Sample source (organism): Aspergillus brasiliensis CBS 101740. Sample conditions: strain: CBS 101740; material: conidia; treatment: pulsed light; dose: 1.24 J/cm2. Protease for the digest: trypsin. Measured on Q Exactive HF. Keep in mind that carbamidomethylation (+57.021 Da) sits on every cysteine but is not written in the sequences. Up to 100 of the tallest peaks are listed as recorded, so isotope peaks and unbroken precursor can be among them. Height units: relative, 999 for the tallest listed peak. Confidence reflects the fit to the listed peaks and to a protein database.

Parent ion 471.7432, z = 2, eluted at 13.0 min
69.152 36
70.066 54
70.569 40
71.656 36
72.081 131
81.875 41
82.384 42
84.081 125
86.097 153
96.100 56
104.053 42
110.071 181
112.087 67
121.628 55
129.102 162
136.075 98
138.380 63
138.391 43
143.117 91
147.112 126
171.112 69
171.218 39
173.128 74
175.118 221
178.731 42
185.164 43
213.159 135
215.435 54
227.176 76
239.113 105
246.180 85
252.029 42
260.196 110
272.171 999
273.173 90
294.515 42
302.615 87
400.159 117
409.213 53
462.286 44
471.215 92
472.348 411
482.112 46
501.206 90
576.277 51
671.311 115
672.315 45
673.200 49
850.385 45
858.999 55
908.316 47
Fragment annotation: 175.118 (y1), 272.171 (y2), 171.112 (b2), 409.213 (b4), 671.311 (b6), 143.117 (a2), 239.113 (TH internal), 400.159 (HFD internal), 501.206 (THFD internal), 70.066 (imm(P)), 72.081 (imm(V)), 110.071 (imm(H)), 112.087 (imm(R-NH3)), 273.173 (y2+i), 672.315 (b6+i)
ID: AVTHFDPR (90%)
Elemental formula: C42H63N13O12
Theoretical neutral mass: 941.4719 Da
Matched intensity: 47%
Organism: Aspergillus brasiliensis
Measured neutral mass: 941.472 Da
Order not shown by the fragments: A1-V2, T3-H4, F5-D6